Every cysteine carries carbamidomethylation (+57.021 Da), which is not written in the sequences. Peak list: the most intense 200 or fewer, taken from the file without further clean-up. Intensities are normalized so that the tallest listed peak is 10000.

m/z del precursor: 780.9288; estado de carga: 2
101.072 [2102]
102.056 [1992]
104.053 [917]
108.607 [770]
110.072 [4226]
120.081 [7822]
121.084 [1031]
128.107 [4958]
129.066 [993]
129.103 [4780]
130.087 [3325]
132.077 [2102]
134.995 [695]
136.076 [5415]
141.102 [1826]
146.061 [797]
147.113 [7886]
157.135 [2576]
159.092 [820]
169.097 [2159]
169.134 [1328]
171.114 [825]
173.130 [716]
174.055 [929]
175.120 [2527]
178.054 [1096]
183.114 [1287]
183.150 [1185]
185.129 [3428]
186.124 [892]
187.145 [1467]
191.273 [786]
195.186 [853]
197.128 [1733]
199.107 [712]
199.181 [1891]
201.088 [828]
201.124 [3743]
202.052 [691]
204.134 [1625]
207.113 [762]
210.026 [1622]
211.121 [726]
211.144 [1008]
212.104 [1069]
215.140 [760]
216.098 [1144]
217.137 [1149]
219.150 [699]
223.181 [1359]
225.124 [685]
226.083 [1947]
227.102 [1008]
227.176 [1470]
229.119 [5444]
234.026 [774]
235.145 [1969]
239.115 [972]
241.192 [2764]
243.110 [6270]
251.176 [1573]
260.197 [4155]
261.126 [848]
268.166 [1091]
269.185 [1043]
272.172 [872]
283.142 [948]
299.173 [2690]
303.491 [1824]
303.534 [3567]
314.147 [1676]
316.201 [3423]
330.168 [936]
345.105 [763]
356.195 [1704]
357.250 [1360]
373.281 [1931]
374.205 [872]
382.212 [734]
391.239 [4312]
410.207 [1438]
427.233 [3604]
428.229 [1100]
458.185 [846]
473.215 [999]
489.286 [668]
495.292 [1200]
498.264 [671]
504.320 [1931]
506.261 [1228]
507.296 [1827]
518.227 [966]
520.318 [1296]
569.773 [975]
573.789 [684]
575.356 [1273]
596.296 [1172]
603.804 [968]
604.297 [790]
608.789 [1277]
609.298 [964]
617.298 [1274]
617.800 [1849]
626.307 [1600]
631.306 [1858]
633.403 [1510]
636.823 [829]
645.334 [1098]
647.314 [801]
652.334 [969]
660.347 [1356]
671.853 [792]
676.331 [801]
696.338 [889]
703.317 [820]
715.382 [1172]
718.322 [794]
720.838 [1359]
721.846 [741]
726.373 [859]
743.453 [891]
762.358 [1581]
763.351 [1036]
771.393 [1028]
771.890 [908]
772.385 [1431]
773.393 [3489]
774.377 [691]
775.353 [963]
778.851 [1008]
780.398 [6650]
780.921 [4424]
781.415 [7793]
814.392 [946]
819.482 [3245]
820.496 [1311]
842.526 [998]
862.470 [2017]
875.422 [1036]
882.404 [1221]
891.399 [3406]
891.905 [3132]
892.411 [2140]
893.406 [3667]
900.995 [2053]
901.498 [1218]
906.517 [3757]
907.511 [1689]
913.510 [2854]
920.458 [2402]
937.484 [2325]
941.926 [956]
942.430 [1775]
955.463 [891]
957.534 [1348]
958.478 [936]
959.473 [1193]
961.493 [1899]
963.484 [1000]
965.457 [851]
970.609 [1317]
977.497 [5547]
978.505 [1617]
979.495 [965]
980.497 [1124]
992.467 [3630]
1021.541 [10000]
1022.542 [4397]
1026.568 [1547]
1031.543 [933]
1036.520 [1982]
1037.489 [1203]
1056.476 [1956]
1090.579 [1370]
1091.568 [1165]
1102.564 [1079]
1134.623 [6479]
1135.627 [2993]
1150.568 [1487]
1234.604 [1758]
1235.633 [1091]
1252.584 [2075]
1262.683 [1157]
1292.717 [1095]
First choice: LANQLDSPFAIMIK - confident
Modifications: none
Molecular formula: C71H117N17O20S
Precursor error: +3.1 ppm
Explained intensity: 26%
Cleavages seen: 11 of 13
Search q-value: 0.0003
Protein match: Ribose-phosphate pyrophosphokinase (prs, A0ABT6TR82)
Protein positions: 181-194
Explained peaks: 147.113 y1; 260.197 y2; 391.239 y3; 504.320 y4; 575.356 y5; 819.482 y7; 906.517 y8; 1021.541 y9; 1134.623 y10; 1262.683 y11; 185.129 b2; 299.173 b3; 427.233 b4; 129.103 y1-H2O; 130.087 y1-NH3; 715.382 y13-H2O++; 410.207 b4-NH3; 157.135 a2; 314.147 int(ANQ); 356.195 int(NQL); 101.072 imm Q; 104.053 imm M; 120.081 imm F; 121.084 imm F isotope; 1022.542 y9 isotope; 1135.627 y10 isotope

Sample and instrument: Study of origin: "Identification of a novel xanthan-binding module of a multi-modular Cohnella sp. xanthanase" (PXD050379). The origin of the sample is Cohnella sp. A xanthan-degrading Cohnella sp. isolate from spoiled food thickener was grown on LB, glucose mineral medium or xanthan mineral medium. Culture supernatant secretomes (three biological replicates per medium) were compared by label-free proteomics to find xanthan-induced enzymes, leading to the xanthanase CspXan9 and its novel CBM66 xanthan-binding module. Sample details: strain: 56 VKM B-36720; genome: JAZDQE000000000; material: culture supernatant (secretome); extract: in-gel tryptic digest. The protein sample was treated with trypsin for digestion. Note that the data were acquired on Q Exactive HF with HCD fragmentation.